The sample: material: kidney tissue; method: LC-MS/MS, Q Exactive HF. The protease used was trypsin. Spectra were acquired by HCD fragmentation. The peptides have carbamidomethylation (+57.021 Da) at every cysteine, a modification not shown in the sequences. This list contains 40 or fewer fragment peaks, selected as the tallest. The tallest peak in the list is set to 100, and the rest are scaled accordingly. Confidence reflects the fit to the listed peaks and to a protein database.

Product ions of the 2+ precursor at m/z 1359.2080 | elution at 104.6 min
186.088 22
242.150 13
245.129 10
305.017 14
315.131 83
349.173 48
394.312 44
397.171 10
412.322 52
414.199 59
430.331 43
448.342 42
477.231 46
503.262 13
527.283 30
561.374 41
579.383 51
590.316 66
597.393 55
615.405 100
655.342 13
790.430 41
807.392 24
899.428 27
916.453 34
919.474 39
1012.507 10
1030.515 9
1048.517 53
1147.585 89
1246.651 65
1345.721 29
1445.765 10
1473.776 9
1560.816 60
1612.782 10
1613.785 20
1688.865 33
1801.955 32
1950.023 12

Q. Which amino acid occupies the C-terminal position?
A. Lysine (K).

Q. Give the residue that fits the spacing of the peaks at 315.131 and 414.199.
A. The observed gap, 99.068, agrees with the residue mass of valine (V), 99.068.

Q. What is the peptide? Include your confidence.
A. ANEVLQNFLQSQVVVEESILQSDK
Est. probability: 0.99

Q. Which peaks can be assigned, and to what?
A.
186.088 → b2
242.150 → int LQ
315.131 → b3
349.173 → y3
397.171 → b4-NH3
414.199 → b4
477.231 → y4
503.262 → int LQNF
527.283 → b5
590.316 → y5
655.342 → b6
790.430 → y7
899.428 → b8-NH3
916.453 → b8
919.474 → y8
1012.507 → b9-NH3
1030.515 → y9-H2O
1048.517 → y9
1147.585 → y10
1246.651 → y11
1345.721 → y12
1473.776 → y13
1560.816 → y14
1688.865 → y15
1801.955 → y16